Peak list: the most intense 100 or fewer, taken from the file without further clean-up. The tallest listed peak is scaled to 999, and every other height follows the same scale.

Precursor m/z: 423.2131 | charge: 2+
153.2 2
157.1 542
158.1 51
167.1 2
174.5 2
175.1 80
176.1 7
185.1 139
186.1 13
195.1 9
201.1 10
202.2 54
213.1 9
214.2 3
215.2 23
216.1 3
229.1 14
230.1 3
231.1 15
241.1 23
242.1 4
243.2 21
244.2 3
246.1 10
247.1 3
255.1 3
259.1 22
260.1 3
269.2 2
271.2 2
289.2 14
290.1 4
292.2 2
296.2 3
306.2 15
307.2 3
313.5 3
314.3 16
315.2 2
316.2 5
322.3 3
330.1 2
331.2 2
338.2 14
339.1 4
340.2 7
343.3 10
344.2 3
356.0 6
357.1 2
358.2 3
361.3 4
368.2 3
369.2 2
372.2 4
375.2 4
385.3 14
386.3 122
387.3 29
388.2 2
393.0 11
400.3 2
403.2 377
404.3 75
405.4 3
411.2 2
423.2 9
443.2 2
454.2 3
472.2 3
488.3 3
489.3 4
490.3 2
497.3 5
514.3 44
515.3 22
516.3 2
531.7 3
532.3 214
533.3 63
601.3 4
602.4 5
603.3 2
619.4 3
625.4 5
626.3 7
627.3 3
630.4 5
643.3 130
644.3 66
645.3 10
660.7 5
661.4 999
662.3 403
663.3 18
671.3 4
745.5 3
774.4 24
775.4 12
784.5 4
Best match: AIEEPMR 0.99
Modifications: none | Formula: C35H60N10O12S | Monoisotopic mass: 844.4113 Da | Backbone bonds with an ion: 5 of 6 | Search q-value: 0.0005 | Order not fixed by the main ion series: P5-M6
Peak annotations: y(5)+ 661.4, a(2)+ or y(1)-H2O+ 157.1, y(5)+ 13C 662.3, y(3)+ 403.2, y(4)+ 532.3, b(2)+ 185.1, y(5)-H2O+ or a(6)+ 643.3, y(3)-NH3+ 386.3, y(1)+ 175.1, y(3)+ 13C 404.3, y(4)+ 13C 533.3, y(4)-H2O+ 514.3, y(3)-NH3+ 13C 387.3, y(6)+ 774.4, y(6)+ 13C 775.4

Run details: The protease used was trypsin. The fragmentation method was HCD, and the measurements were made on Orbitrap Fusion Lumos. Low-resolution MS/MS; allow 0.5 m/z on fragment masses.